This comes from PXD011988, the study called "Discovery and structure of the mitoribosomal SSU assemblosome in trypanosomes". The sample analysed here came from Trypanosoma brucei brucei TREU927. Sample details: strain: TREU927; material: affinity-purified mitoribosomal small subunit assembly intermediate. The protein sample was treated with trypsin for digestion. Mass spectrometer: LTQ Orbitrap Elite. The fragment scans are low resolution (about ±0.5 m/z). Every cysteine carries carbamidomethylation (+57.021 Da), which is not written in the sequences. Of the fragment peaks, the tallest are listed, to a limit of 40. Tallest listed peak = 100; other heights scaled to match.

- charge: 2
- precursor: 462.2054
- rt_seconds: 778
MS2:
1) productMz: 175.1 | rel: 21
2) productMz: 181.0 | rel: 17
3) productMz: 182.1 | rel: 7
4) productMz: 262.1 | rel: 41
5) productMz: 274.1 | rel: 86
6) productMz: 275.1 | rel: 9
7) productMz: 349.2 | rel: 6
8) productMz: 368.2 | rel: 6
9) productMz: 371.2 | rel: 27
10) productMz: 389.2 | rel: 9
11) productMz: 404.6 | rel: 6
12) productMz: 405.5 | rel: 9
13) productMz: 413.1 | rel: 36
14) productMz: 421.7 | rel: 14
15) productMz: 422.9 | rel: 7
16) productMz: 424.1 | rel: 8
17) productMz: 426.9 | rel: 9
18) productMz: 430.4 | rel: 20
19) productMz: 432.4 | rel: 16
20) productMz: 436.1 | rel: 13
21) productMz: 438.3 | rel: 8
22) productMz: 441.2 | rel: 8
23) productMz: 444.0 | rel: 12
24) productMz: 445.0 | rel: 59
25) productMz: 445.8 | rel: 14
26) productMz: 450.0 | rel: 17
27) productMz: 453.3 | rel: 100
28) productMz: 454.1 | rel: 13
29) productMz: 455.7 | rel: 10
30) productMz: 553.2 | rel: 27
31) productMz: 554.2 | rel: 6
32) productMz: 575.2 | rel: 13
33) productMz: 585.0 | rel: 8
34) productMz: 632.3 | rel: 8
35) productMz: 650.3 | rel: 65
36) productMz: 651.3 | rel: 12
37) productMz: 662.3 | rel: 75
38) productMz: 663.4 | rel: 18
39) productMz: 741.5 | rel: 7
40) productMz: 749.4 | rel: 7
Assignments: y1 +R = 175.1 | y2 +V = 274.1 | y3 +D = 389.2 | y4 +W = 575.2 | y5 +S = 662.3 | b2 +NM(+15.99) = 262.1 | b3 +S = 349.2 | b5 +WD = 650.3 | b6 +V = 749.4 | y3-18 = 371.2 | b5-18 = 632.3 | precursor-18(2+) = 453.3 | b5 iso1 = 651.3 | y5 iso1 = 663.4
Leading candidate: NM(+15.99)SWDVR [high, 99%]
Mods: oxidation on M2; Calculated mass: 922.3967 Da; Mass error: -0.5 ppm; Cleavages seen: 5 of 6; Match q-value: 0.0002; Protein: Large ribosomal subunit protein uL4m (Tb11.02.3810, Q385G8); Neutral mass: 922.396 Da; Stretches of unproven order: N1-M2